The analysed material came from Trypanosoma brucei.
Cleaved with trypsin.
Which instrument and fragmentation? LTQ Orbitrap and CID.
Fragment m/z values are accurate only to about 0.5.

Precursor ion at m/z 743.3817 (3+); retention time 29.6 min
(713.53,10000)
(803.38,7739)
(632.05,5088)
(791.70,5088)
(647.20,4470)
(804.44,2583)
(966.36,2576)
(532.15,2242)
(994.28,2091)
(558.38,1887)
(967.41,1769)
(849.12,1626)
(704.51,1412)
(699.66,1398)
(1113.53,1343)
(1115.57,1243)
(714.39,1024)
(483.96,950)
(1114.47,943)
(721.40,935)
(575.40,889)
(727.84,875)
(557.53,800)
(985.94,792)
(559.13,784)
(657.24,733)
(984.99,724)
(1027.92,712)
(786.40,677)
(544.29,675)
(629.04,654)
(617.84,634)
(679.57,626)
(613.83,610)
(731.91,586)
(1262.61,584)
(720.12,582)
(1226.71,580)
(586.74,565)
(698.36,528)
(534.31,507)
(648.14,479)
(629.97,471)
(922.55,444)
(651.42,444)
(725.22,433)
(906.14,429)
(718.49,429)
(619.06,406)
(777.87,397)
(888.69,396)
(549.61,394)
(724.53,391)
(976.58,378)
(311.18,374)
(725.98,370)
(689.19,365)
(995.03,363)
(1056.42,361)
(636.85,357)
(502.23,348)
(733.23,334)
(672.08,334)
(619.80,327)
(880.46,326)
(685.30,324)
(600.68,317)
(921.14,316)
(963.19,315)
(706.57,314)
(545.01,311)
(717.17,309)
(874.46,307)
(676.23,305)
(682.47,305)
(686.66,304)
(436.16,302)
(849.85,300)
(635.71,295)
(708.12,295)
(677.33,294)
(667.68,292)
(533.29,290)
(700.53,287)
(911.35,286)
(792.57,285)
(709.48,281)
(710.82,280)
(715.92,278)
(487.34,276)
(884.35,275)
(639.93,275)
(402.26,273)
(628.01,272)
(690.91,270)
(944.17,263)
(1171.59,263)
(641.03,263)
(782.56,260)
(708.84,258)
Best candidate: LKETSSKDIIFYGVDNNER (very strong)
Error: +5.0 ppm | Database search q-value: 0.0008 | From protein: glutamine synthetase (Tb07.27E10.120, Q57ZJ2) | Position in protein: 317-335 | Organism: Trypanosoma brucei | Residues whose order the peaks leave open: L1-K2, E3-K7, D8-I10, G13-V14, N16-R19
Peak annotations:
- 483.96: y8++
- 532.15: y4
- 533.29: y4 isotope
- 557.53: y9++ or y14+++
- 558.38: b10++
- 632.05: b11++
- 647.20: y5
- 648.14: y5 isotope
- 704.51: b12-H2O++
- 713.53: b12++
- 727.84: y12++
- 791.70: b14++ or y13++
- 803.38: y7
- 804.44: y7 isotope
- 849.12: b15++
- 966.36: y8
- 967.41: y8 isotope
- 994.28: y17++
- 1113.53: y9
- 1114.47: y9 isotope
- 1115.57: b10
- 1262.61: b11